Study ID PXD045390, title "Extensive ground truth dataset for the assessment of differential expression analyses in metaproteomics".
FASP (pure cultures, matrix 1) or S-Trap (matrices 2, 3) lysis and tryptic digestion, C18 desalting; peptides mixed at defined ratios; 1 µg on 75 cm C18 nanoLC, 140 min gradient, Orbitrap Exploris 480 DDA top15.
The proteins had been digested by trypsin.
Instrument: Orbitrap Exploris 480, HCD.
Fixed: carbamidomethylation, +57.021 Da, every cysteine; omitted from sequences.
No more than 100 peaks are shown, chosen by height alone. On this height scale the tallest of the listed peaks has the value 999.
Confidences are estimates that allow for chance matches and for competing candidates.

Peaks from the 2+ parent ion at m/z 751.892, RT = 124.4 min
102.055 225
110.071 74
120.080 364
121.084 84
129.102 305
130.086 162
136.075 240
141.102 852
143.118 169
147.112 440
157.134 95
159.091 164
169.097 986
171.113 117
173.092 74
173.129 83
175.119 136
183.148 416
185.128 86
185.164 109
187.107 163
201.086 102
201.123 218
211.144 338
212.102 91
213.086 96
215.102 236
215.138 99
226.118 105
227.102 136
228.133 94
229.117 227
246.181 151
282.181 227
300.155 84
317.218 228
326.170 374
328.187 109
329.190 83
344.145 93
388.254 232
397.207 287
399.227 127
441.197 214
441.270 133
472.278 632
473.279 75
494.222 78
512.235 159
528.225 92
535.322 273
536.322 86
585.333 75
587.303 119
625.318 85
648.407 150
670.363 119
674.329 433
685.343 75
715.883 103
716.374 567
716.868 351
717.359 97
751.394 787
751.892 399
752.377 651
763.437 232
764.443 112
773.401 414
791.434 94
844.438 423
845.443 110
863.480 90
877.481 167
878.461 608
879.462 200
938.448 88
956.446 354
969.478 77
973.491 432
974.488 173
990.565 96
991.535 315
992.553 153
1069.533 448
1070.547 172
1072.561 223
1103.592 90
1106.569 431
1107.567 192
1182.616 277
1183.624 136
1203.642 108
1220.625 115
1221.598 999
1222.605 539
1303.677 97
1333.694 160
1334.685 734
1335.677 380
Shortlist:
1) APLDDIN[Deamidated]DIFAGLK 0.99
Mods: deamidation on N7; Explained intensity: 52%; Bonds covered: 12 of 13; Observed mass: 1501.769 Da; Stretches of unproven order: G12-L13
Fragment annotation: 147.112 y(1) | 317.218 y(3) | 388.254 y(4) | 535.322 y(5) | 648.407 y(6) | 763.437 y(7) | 878.461 y(8) | 991.535 y(9) | 1106.569 y(10) | 1221.598 y(11) | 1334.685 y(12) | 716.374 y(13)^2 | 169.097 b(2) | 282.181 b(3) | 397.207 b(4) | 512.235 b(5) | 625.318 b(6) | 129.102 y(1)-H2O | 130.086 y(1)-NH3 | 494.222 b(5)-H2O | 141.102 a(2) | 751.892 prec^2 | 143.118 GL-CO internal | 171.113 GL internal | 183.148 PL-CO internal | 201.123 LD-CO internal | 211.144 PL internal | 229.117 LD internal | 326.170 PLD internal | 344.145 LDD internal | 441.197 PLDD internal | 120.080 imm. F | 121.084 imm. F 13C | 536.322 y(5) 13C | 764.443 y(7) 13C | 879.462 y(8) 13C | 1107.567 y(10) 13C | 1222.605 y(11) 13C